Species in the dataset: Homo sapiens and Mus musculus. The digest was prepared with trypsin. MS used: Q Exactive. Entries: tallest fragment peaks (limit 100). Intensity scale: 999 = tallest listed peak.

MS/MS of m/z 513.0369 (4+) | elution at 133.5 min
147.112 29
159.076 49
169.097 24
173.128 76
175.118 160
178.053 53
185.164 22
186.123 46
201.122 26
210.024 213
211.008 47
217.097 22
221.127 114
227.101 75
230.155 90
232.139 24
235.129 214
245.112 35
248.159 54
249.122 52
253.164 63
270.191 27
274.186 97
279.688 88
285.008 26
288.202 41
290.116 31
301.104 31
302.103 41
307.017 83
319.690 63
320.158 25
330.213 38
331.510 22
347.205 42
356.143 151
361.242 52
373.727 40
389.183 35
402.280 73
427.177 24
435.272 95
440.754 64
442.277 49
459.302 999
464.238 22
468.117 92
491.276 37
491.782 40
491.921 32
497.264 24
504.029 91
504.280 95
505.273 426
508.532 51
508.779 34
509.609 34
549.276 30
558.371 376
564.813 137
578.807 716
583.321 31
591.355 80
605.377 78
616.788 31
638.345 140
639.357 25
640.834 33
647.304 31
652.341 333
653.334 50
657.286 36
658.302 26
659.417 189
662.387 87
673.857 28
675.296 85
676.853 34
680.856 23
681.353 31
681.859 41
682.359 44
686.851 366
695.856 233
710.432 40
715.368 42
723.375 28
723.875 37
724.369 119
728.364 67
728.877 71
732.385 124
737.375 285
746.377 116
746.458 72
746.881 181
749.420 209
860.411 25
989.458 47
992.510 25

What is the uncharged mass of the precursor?
2048.118 Da; that is (m/z − 1.00728) times 4.

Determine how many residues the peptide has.
Number of residues: 17.

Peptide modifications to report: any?
Negative.

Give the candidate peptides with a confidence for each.
1. IRPRDLEEFFSTVGKVR: almost certain

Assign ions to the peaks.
{"175.118": "y1", "274.186": "y2", "402.280": "y3", "459.302": "y4", "230.155": "y4 2+", "558.371": "y5", "279.688": "y5 2+", "659.417": "y6", "330.213": "y6 2+", "373.727": "y7 2+", "270.191": "b2", "319.690": "b5 2+", "440.754": "b7 2+", "505.273": "b8 2+", "578.807": "b9 2+", "652.341": "b10 2+", "695.856": "b11 2+", "464.238": "b11 3+", "746.377": "b12 2+", "442.277": "y4-NH3", "640.834": "y11-H2O 2+", "253.164": "b2-NH3", "992.510": "b8-NH3", "686.851": "b11-H2O 2+", "737.375": "b12-H2O 2+", "508.532": "prec-H2O 4+", "508.779": "prec-NH3 4+", "173.128": "internal-TV-CO", "186.123": "internal-GK", "201.122": "internal-TV", "746.881": "b12 2+ 13C"}

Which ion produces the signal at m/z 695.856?
m/z 695.856 is assigned as b11 2+, that is, the first 11 residues (IRPRDLEEFFS), charge 2+.

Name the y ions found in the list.
y1, y2, y3, y4, y5, y6 and y7.